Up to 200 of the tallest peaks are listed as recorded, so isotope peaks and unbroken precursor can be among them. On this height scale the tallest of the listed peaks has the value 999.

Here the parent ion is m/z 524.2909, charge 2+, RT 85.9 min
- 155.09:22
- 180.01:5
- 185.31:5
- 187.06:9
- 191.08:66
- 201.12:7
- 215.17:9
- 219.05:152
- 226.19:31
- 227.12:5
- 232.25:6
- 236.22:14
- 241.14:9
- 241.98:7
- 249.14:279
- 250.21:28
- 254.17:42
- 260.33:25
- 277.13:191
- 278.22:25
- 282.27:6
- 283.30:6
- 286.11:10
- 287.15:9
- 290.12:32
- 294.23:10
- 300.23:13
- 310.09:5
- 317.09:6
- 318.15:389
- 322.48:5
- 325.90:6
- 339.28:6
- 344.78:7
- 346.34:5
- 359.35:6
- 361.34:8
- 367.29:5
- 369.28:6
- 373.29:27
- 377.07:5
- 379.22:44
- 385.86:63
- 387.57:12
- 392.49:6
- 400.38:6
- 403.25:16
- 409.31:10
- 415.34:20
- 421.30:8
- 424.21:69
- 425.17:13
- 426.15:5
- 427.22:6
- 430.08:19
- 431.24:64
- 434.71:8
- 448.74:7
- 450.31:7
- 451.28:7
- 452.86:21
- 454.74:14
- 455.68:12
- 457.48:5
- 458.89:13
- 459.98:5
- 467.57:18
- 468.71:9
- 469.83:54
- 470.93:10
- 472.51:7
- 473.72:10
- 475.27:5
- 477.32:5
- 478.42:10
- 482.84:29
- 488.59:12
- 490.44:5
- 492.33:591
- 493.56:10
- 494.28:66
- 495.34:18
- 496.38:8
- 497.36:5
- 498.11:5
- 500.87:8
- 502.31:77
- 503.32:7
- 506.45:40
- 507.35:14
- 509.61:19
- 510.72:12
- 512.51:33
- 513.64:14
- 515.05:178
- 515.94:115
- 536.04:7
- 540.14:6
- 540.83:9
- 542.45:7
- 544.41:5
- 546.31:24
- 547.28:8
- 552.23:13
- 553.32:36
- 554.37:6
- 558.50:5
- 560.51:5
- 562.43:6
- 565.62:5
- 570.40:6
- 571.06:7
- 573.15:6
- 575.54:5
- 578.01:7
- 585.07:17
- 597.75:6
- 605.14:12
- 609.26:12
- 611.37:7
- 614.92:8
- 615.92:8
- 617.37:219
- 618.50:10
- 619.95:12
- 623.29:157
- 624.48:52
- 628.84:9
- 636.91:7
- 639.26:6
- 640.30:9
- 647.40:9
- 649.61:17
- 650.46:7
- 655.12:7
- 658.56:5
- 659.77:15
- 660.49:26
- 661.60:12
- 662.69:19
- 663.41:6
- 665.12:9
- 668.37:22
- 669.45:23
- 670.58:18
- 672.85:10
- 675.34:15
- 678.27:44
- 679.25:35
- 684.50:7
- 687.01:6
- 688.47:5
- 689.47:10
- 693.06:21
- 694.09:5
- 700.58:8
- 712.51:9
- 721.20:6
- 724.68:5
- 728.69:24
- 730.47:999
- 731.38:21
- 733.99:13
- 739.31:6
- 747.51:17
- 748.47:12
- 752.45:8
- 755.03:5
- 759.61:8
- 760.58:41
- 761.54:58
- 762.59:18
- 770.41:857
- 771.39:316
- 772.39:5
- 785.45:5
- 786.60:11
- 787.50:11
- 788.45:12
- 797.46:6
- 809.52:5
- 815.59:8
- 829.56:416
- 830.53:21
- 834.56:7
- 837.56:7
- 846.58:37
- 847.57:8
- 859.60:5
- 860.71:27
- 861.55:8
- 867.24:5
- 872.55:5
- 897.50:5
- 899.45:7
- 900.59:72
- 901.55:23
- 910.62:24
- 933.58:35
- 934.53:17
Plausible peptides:
1. M[Oxidation]AVIDELLK - secure, 99%
Modifications: oxidation on M1
Chemical formula: C46H82N10O15S
Theoretical neutral mass: 1046.5682 Da
Error: -0.9 ppm
Share of listed intensity explained: 52%
Bond coverage: 7 of 8
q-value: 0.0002
From protein: Aspartate carbamoyltransferase catalytic subunit (pyrB, A6QGA1)
Protein's organism: Staphylococcus aureus
Peak identities: a(2) = 191.08; b(2) = 219.05; y(2) = 260.33; a(3) = 290.12; b(3) = 318.15; y(3) = 373.29; b(4) = 431.24; y(4) = 502.31; y(4) M+1 = 503.32; prec-H2O 2+ = 515.05; b(5) = 546.31; b(5) M+1 = 547.28; y(5) = 617.37; y(5) M+1 = 618.50; y(6) = 730.47; y(6) M+1 = 731.38; b(7)-H2O = 770.41; b(7)-H2O M+1 = 771.39; y(7) = 829.56; y(7) M+1 = 830.53; y(8) = 900.59

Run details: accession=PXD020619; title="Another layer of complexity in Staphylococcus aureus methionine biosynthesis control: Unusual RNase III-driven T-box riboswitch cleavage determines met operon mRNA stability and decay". organism=Staphylococcus aureus subsp. aureus str. Newman. Recorded for this sample: strain: Newman; material: cells; medium: chemically defined medium without methionine; treatment: methionine addition after methionine deprivation; dose: 10 mM methionine; time: 60 min after methionine addition; method: Orbitrap Elite, label-free. Protein digestion was performed with trypsin. How were the ions fragmented? By CID. The fragment scans are low resolution (about ±0.5 m/z).